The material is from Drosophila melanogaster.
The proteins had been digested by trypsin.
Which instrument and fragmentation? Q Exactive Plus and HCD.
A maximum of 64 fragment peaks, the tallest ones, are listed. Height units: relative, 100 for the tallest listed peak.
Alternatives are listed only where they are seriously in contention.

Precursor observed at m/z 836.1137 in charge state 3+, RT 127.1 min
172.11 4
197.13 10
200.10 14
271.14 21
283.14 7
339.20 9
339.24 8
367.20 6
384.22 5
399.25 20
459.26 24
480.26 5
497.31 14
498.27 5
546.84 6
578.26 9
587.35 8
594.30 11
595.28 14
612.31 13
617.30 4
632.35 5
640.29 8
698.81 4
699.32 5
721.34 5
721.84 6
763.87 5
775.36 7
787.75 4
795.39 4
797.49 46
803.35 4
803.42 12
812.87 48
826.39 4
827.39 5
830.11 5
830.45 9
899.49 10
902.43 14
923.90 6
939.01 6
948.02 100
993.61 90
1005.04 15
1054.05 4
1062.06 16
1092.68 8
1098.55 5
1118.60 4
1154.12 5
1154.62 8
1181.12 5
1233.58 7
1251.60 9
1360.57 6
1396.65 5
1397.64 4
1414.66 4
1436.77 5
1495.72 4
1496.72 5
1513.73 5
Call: QAAINNPPTGTEGYVPVPIKPNTK
Confidence: high
Formula: C112H180N30O35; Share of listed intensity explained: 74%; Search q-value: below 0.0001; Organism: Drosophila melanogaster; Measured neutral mass: 2505.319 Da
Annotated peaks: y4 459.26; y5 587.35; y7 797.49; y7^2 399.25; y9 993.61; y9^2 497.31; y10 1092.68; y10^2 546.84; y17^2 899.49; y18^2 948.02; y19^2 1005.04; y20^2 1062.06; y21^2 1118.60; y22^2 1154.12; b2 200.10; b3 271.14; b4 384.22; b5 498.27; b6 612.31; b13 1251.60; b14 1414.66; b15 1513.73; y18-18^2 939.01; y23-17^2 1181.12; b4-17 367.20; b5-18 480.26; b6-18 594.30; b6-17 595.28; b13-18 1233.58; b14-18 1396.65; b14-17 1397.64; b15-18 1495.72; a2 172.11; precursor-18^3 830.11; int VP 197.13; int PIK 339.24; precursor-18^3 M+1 830.45; y22^2 M+1 1154.62; b15-18 M+1 1496.72